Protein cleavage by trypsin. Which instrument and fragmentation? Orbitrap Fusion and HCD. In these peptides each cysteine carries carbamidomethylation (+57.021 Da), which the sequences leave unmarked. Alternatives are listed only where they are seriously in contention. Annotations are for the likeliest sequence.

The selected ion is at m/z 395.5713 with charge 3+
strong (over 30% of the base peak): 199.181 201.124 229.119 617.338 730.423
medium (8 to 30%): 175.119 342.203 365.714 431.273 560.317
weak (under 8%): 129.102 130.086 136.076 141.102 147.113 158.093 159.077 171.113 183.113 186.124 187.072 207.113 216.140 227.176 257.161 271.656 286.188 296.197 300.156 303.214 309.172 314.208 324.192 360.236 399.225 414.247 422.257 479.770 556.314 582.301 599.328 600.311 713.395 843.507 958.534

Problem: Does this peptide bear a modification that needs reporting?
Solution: None to report.

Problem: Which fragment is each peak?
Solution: 175.119 -> y1; 303.214 -> y2; 360.236 -> y3; 431.273 -> y4; 216.140 -> y4++; 560.317 -> y5; 617.338 -> y6; 309.172 -> y6++; 730.423 -> y7; 365.714 -> y7++; 843.507 -> y8; 422.257 -> y8++; 958.534 -> y9; 479.770 -> y9++; 227.176 -> b2; 342.203 -> b3; 158.093 -> y1-NH3; 286.188 -> y2-NH3; 414.247 -> y4-NH3; 271.656 -> y5-H2O++; 599.328 -> y6-H2O; 600.311 -> y6-NH3; 713.395 -> y7-NH3; 324.192 -> b3-H2O; 199.181 -> a2; 314.208 -> a3; 159.077 -> internal GE-CO; 171.113 -> internal IG; 186.124 -> internal GK; 187.072 -> internal GE; 201.124 -> internal ID-CO; 229.119 -> internal ID; 257.161 -> internal AGK; 300.156 -> internal IGE; 399.225 -> internal DLIG

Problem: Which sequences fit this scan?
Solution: LIDLIGEAGKR
Reliability: 0.99

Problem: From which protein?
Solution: Argininosuccinate lyase (argH, A0AA86DZ44, Sulfurospirillum multivorans), residues 92 to 102.

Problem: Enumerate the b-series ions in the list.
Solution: b2 and b3.

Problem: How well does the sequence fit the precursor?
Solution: Using the theoretical m/z of 395.5714, one obtains an error of -0.3 ppm.

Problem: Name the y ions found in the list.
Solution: y1, y2, y3, y4, y5, y6, y7, y8 and y9.